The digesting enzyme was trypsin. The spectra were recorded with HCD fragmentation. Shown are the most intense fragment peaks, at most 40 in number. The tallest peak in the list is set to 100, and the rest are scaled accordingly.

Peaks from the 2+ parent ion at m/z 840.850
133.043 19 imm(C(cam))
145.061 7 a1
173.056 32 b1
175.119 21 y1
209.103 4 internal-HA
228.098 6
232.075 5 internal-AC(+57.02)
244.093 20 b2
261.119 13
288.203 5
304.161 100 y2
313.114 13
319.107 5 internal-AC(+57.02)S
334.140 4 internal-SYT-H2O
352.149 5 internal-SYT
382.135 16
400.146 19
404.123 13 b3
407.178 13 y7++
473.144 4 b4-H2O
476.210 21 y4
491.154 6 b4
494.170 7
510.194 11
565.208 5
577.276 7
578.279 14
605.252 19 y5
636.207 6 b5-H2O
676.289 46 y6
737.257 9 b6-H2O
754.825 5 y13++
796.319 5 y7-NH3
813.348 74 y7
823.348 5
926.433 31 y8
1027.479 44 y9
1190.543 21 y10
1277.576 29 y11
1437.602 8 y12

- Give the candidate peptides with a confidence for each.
  * (+43.01)-EAC(+57.02)SYTIHAEGDER, confident, 99%

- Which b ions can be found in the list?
  b1, b2, b3 and b4.

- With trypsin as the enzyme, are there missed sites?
  None were missed.

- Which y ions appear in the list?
  y1, y2, y4, y5, y6, y7, y8, y9, y10, y11, y12 and y13.

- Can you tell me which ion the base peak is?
  The ion at m/z 304.161 is y2, corresponding to the last 2 residues (ER), charge 1+.